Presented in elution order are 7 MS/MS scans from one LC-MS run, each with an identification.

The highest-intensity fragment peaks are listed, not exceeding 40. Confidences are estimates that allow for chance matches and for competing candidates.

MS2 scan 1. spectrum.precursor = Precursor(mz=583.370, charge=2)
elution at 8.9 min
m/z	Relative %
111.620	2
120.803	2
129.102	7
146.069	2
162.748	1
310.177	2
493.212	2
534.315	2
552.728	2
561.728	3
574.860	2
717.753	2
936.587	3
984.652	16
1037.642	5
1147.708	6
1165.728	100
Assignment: KTKKIKEKY - 0.99
Elemental formula: C54H96N14O14
Annotated peaks: y2 310.177; y7 936.587; y8 1037.642; b8 984.652; parent-NH3^2 574.860; parent 1165.728

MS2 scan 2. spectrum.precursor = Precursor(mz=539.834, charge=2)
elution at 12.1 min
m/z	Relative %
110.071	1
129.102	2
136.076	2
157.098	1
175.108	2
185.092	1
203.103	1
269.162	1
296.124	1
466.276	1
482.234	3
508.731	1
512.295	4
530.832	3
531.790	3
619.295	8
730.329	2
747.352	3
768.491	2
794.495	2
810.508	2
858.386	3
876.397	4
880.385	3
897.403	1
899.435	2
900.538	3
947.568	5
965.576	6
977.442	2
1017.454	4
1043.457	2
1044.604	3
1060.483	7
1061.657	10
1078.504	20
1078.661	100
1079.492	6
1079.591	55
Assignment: QRAGKIRHL - 0.90
Elemental formula: C46H83N19O11; Protein: WD repeat-containing protein 75 (WDR75, Q8IWA0); Residues: 537-545; Taxon: Homo sapiens
Annotated peaks: y2 269.162; y7 794.495; b7 810.508; b8 947.568; parent-H2O^2 530.832; parent 1078.661; imm. H 110.071

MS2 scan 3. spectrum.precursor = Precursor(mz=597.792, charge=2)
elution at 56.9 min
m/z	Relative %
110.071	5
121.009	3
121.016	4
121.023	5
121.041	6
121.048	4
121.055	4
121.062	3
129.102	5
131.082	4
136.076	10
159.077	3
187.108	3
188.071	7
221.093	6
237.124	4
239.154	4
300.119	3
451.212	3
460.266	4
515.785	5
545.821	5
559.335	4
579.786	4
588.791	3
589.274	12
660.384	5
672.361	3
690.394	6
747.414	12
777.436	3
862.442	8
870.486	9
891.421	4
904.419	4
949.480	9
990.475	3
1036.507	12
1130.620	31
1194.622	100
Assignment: TGSSDSTVRVW - 0.99
Elemental formula: C50H79N15O19
Annotated peaks: y3 460.266; y4 559.335; y5 660.384; y6 747.414; y7 862.442; y8 949.480; y9 1036.507; b2 159.077; b9 891.421; b10 990.475; a2 131.082; parent-H2O^2 588.791; parent-NH3^2 589.274

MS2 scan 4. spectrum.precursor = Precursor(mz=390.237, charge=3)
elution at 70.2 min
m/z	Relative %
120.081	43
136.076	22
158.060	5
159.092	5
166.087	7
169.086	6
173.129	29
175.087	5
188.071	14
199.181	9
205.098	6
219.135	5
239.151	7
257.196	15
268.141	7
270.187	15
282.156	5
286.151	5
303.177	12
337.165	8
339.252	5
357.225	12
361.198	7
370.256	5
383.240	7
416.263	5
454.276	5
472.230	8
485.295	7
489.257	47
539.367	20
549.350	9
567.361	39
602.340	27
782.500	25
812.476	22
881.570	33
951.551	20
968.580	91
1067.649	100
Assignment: TVRPLLQRW - 0.99
Elemental formula: C54H89N17O12; Protein: E3 ubiquitin-protein ligase UBR1 (UBR1, Q8IWV7); Residues: 1560-1568; Taxon: Homo sapiens
Annotated peaks: y1 205.098; y2 361.198; y3 489.257; y4 602.340; y6 812.476; y7 968.580; y8 1067.649; b3 357.225; b4 454.276; b5 567.361; y3-NH3 472.230; y7-NH3 951.551; b5-H2O 549.350; a2 173.129; a5 539.367; imm. W 159.092

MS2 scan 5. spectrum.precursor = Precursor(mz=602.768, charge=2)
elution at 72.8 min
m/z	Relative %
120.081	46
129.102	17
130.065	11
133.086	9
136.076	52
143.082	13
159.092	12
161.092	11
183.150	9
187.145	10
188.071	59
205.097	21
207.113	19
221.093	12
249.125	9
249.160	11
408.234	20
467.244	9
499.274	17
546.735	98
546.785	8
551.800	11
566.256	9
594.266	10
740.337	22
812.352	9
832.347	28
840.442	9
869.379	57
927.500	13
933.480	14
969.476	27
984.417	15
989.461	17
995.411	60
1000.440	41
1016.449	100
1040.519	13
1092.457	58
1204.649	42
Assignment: STFEERSYW - 0.99
Elemental formula: C55H73N13O18; Protein: Heparanase (HPSE, Q9Y251); Residues: 110-118; Taxon: Homo sapiens
Annotated peaks: y1 205.097; y5 740.337; y6 869.379; y7 1016.449; b8 1000.440; y4-NH3 594.266; a2 161.092; imm. F 120.081; imm. Y 136.076; imm. W 159.092

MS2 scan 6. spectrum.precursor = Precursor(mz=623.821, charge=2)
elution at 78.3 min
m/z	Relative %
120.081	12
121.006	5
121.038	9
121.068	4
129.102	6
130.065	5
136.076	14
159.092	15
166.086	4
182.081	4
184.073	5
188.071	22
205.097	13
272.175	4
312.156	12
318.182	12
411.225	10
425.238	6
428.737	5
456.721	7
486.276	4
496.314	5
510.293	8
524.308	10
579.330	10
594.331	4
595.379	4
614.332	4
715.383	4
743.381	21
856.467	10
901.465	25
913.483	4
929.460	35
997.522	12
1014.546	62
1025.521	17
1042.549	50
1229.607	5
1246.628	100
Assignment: RSKNQEWLW - 0.99
Elemental formula: C57H83N17O15; Protein: Aryl hydrocarbon receptor nuclear translocator (ARNT, P27540); Residues: 430-438; Taxon: Homo sapiens
Annotated peaks: y1 205.097; y2 318.182; b4 486.276; b5 614.332; b6 743.381; b7 929.460; b8 1042.549; b7-NH3^2 456.721; b8-NH3 1025.521; a6 715.383; a7 901.465; a8 1014.546; parent 1246.628; imm. W 159.092

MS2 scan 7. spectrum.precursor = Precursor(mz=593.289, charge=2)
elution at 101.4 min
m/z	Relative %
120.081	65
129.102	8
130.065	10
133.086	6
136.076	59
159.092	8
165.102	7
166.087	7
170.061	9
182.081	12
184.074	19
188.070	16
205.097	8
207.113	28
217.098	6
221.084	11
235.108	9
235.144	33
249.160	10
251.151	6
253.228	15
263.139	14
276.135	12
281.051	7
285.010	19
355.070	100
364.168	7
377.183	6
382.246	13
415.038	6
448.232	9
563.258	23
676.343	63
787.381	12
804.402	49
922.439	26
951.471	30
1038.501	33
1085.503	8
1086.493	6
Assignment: FSFQIDRSW - 0.99
Elemental formula: C56H76N14O15; Protein: Spatacsin (SPG11, Q96JI7); Residues: 330-338; Taxon: Homo sapiens
Annotated peaks: y1 205.097; y3 448.232; y4 563.258; y5 676.343; y6 804.402; y7 951.471; y8 1038.501; b2 235.108; y6-NH3 787.381; b2-H2O 217.098; b3-H2O 364.168; a2 207.113; internal-FQ 276.135; imm. F 120.081; imm. W 159.092

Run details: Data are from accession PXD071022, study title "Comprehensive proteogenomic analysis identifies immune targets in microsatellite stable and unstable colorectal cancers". The biological source of the sample is Homo sapiens. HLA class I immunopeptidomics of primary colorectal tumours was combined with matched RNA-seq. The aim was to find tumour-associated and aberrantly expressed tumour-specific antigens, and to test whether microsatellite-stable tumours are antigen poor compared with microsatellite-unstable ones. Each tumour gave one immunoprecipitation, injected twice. Sample details: material: primary tumor tissue (colon); clinical group: colorectal adenocarcinoma; extract: HLA class I peptides (W6/32 immunoprecipitation). The experiment did not involve protease digestion of the sample. These spectra were measured on Orbitrap Ascend.